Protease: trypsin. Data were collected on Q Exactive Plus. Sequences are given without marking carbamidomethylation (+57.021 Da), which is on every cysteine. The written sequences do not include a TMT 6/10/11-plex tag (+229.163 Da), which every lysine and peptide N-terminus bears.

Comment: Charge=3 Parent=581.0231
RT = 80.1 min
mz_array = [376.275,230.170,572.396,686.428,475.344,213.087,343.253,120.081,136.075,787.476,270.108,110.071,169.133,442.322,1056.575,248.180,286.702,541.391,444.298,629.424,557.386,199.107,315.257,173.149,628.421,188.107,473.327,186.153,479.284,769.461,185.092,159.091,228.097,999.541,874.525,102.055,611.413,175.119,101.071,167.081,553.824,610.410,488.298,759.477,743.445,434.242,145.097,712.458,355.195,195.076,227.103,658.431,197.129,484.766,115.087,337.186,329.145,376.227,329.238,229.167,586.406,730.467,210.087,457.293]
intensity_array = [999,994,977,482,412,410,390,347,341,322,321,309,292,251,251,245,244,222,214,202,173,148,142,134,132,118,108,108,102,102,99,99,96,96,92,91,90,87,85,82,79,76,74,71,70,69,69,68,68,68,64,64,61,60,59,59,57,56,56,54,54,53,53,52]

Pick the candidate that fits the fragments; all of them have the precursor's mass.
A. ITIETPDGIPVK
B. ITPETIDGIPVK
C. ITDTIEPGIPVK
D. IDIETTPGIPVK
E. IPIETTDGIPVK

The peptide is ITIETPDGIPVK (A). Matched b and y ions per candidate: 10 for A, 8 for B, 8 for C, 7 for D and 7 for E.

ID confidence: 99%
Peak labels: 102.055 (imm(E)), 169.133 (int(PV-CO)), 185.092 (int(PD-CO)), 197.129 (int(PV)), 199.107 (int(TP)), 213.087 (int(PD)), 230.170 (intact tag), 270.108 (int(PDG)), 286.702 (y3^2), 315.257 (a1), 343.253 (b1), 376.275 (y1), 444.298 (b2), 475.344 (y2), 557.386 (b3), 572.396 (y3), 658.431 (a4), 686.428 (b4), 759.477 (a5), 769.461 (b5-H2O), 787.476 (b5), 1056.575 (b8)